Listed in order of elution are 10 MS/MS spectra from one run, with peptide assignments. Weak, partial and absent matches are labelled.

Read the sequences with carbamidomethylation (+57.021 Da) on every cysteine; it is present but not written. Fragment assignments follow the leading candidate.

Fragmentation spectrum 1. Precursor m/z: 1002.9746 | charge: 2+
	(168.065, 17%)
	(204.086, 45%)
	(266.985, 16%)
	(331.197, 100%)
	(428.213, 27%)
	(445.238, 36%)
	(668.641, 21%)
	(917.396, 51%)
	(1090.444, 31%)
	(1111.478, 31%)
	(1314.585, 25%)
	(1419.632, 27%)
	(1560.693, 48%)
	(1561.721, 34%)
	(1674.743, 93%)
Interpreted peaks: 331.20 y3+, 1674.74 b14+
Likeliest peptide: CGCKRLEDEQPSTLSPK (confidence 60%)

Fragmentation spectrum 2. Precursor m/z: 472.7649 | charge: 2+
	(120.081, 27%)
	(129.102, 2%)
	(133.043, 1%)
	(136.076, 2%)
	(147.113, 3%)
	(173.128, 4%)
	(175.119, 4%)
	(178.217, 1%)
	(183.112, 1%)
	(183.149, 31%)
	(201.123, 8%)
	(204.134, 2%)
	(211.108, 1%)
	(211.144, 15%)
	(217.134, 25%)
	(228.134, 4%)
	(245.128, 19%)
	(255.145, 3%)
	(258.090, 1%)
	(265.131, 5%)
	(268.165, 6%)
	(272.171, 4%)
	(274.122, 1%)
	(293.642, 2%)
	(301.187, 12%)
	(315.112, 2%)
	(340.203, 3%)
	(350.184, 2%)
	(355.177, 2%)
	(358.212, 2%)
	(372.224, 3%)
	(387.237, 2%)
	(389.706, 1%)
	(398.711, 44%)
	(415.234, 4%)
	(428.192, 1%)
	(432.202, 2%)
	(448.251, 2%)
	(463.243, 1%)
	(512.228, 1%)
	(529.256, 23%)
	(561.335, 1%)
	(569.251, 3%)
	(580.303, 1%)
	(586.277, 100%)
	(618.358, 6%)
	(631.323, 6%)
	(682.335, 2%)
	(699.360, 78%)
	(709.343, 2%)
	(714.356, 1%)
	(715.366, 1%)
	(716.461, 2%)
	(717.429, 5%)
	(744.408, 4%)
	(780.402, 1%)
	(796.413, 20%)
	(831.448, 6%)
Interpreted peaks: 147.11 y1+, 204.13 y2+, 301.19 y3+, 372.22 y4+, 631.32 y6+, 744.41 y7+, 201.12 b2+, 129.10 y1-H2O+, 183.11 b2-H2O+, 780.40 b8-H2O+, 173.13 a2+, 133.04 imm C(cam)
Likeliest peptide: LSLCVAPGK (confidence 90%)
Probably co-isolated: FPLGPCPR/2 at m/z 472.24, with 175.12 y1+, 245.13 b2+, 272.17 y2+, 358.21 b3+, 415.23 b4+, 432.20 y3+, 529.26 y4+, 586.28 y5+, 699.36 y6+, 796.41 y7+

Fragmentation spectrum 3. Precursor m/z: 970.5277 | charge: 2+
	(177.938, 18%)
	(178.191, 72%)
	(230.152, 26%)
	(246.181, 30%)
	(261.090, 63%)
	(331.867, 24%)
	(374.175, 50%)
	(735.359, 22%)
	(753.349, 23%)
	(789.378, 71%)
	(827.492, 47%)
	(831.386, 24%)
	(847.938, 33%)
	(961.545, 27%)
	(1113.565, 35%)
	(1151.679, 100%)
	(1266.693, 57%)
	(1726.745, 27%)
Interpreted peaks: 246.18 y2+, 827.49 y7+, 1151.68 y10+, 1266.69 y11+, 261.09 b2+, 374.18 b3+, 789.38 b7+, 1113.57 b10+, 847.94 b15++
Likeliest peptide: MEIATKDPLNPIKQDVK (confidence 90%)

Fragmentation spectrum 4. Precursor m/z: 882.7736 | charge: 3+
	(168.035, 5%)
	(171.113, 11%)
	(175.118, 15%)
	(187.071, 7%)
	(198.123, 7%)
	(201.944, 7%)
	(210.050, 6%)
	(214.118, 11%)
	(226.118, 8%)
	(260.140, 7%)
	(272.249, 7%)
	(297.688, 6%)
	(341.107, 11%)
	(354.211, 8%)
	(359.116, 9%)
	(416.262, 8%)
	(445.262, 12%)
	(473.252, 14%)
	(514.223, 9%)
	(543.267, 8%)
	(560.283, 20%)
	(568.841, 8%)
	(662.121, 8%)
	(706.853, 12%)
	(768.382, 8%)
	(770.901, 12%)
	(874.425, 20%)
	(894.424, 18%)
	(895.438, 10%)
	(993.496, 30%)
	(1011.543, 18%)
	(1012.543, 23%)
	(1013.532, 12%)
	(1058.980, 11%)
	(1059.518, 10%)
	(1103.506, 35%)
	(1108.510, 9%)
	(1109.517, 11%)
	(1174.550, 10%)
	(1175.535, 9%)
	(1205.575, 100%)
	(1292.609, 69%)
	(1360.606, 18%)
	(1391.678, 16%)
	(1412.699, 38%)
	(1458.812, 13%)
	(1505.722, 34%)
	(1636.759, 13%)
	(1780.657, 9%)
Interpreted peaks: 175.12 y1+, 894.42 y7+, 993.50 y8+, 1205.58 y10+, 1292.61 y11+, 1391.68 y12+, 1505.72 y13+, 1636.76 y14+, 874.43 y15-NH3++, 214.12 int(NV), 260.14 int(KM), 473.25 int(KMNV)
Likeliest peptide: IM(+15.99)QIHSRKMNVSPDVNYEELAR (confidence 60%) / IMQIHSRKM(+15.99)NVSPDVNYEELAR (confidence 30%)

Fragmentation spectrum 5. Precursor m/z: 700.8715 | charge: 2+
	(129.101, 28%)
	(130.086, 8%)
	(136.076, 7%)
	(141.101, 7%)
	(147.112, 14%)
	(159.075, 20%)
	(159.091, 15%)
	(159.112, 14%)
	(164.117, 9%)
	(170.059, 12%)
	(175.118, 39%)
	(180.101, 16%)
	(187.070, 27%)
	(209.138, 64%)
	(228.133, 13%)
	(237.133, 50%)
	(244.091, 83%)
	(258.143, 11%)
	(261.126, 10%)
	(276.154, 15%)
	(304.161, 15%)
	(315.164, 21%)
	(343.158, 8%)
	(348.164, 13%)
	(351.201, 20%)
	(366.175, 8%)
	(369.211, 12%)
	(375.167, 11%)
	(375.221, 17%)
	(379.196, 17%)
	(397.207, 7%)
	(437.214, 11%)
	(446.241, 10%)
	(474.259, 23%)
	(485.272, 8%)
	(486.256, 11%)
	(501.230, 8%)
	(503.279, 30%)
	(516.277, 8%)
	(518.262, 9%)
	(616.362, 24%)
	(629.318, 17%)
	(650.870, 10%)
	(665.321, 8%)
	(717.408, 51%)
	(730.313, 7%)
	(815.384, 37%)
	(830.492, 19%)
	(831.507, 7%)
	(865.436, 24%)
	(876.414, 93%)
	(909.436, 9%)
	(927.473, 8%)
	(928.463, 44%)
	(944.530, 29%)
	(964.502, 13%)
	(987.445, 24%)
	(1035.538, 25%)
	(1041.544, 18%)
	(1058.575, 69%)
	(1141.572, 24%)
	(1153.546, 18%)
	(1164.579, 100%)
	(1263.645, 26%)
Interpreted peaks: 147.11 y1+, 276.15 y2+, 375.22 y3+, 503.28 y4+, 616.36 y5+, 717.41 y6+, 830.49 y7+, 944.53 y8+, 1058.58 y9+, 187.07 b2+, 244.09 b3+, 343.16 b4+, 129.10 y1-H2O+, 130.09 y1-NH3+, 258.14 y2-H2O+, 485.27 y4-H2O+, 486.26 y4-NH3+, 1041.54 y9-NH3+, 159.08 a2+, 315.16 a4+, 228.13 int(AGV)
Likeliest peptide: DAGVNNLTIQVEK (confidence 99%)
Probably co-isolated: HVEAVYIDIADR/2 at m/z 700.86, with 175.12 y1+, 237.13 b2+, 366.18 b3+, 437.21 b4+, 865.44 y7+, 964.50 y8+, 1035.54 y9+, 1164.58 y10+, 1263.65 y11+

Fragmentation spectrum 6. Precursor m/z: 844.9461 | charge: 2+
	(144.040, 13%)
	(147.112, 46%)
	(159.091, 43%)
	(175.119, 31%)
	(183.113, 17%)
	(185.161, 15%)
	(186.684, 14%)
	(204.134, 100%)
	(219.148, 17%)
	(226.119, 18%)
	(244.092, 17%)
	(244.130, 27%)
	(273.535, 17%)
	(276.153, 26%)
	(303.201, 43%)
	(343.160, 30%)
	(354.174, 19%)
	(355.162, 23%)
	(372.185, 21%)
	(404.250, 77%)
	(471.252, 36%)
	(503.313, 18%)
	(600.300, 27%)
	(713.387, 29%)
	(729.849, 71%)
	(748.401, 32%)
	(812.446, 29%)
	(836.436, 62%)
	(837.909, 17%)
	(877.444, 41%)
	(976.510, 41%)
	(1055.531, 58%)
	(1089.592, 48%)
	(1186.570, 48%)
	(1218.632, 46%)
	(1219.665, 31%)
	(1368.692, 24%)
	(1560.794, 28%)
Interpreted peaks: 147.11 y1+, 204.13 y2+, 303.20 y3+, 404.25 y4+, 503.31 y5+, 748.40 y7+, 877.44 y8+, 976.51 y9+, 1089.59 y10+, 1218.63 y11+, 1560.79 y14+, 244.13 b2+, 372.19 b3+, 471.25 b4+, 600.30 b5+, 713.39 b6+, 812.45 b7+, 1055.53 b9+, 1186.57 b10+, 226.12 b2-H2O+, 354.17 b3-H2O+, 355.16 b3-NH3+, 1368.69 b12-H2O+, 836.44 prec-NH3++, 244.09 int(DQ), 343.16 int(DQV)
Likeliest peptide: KDQVELVENMVTVGK (confidence 99%)

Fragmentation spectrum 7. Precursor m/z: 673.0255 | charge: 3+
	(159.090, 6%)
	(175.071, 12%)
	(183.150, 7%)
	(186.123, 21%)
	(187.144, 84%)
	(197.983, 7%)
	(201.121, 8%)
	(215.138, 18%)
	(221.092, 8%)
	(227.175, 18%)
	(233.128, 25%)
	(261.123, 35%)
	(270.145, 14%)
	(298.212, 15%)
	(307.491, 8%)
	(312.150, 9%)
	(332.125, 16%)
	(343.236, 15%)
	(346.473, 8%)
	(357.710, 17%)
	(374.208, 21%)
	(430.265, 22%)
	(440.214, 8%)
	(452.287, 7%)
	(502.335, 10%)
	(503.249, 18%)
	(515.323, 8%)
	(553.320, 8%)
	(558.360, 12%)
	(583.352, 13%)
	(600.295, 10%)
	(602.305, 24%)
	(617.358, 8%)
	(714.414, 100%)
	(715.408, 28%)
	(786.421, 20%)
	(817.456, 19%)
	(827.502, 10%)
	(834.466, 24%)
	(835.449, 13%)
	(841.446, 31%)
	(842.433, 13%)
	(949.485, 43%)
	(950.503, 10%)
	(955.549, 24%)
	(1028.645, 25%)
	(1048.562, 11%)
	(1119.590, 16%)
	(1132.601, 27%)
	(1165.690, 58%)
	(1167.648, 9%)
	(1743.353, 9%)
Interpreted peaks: 502.34 y4+, 617.36 y5+, 714.41 y6+, 357.71 y6++, 827.50 y7+, 955.55 y9+, 1165.69 y11+, 583.35 y11++, 834.47 y15++, 332.13 b3-H2O+, 175.07 a2+, 374.21 int(PYL), 440.21 int(PDVQ), 452.29 int(PLGAI), 503.25 int(PYLE)
Likeliest peptide: DSFPYLEPLGAIPDVQKK (confidence 90%)

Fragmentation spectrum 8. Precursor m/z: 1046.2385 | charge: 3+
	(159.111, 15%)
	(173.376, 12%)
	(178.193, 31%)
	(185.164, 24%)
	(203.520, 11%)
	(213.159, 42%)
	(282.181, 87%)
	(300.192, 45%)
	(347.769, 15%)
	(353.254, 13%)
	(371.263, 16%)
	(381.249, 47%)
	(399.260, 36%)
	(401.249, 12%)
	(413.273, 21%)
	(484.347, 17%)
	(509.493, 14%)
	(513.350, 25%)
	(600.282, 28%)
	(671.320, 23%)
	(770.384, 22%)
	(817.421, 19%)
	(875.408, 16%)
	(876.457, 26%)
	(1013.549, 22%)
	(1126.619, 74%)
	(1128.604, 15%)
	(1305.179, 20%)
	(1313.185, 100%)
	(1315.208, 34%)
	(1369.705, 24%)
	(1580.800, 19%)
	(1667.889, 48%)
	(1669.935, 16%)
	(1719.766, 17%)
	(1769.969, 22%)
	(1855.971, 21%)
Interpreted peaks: 817.42 y7+, 1126.62 y10+, 1667.89 y15+, 1855.97 y17+, 1013.55 y19++, 1313.19 y26++, 1369.71 y27++, 213.16 b2+, 300.19 b3+, 399.26 b4+, 876.46 y16-NH3++, 282.18 b3-H2O+, 381.25 b4-H2O+, 185.16 a2+, 371.26 a4+, 413.27 int(LSVL)
Likeliest peptide: VLSVLPGSGMGIAVSTPSTQKPLVFGAMVHR (confidence 90%)

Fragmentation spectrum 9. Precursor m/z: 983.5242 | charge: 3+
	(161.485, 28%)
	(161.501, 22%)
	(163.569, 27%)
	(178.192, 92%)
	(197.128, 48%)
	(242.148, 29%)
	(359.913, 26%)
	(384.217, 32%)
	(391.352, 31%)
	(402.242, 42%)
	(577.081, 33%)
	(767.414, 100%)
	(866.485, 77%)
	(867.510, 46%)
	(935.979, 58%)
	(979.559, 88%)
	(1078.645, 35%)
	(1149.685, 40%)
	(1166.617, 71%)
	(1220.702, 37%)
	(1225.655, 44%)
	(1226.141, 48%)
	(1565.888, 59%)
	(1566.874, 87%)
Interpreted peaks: 402.24 y3+, 767.41 y6+, 384.22 y6++, 866.49 y7+, 979.56 y8+, 1078.65 y9+, 1149.69 y10+, 1220.70 y11+, 1565.89 y14+, 1225.66 y22++, 935.98 b17++
Likeliest peptide: ELQKPDSFHSLTPTFAAVLVHIDNLR (confidence 90%)

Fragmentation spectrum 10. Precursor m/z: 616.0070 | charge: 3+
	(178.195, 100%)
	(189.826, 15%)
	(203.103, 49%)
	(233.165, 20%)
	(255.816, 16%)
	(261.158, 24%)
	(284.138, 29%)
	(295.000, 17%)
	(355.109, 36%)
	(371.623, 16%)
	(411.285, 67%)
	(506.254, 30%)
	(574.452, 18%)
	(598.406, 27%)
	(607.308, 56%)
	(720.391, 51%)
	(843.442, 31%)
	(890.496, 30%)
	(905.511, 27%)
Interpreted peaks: 506.25 y5+, 607.31 y6+, 720.39 y7+, 890.50 y9+, 261.16 b2+, 843.44 b7+, 233.17 a2+
Likeliest peptide: FLEPWLGLGLLTSTGNK (confidence 90%)

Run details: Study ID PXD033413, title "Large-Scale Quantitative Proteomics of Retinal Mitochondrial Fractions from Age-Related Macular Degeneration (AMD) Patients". The sample derives from Homo sapiens. Conditions of this sample: material: retinal pigment epithelium, organelle-enriched fraction; clinical group: early AMD (Minnesota Grading System stage 2). The digest was prepared with trypsin. Acquired on Orbitrap Fusion Lumos.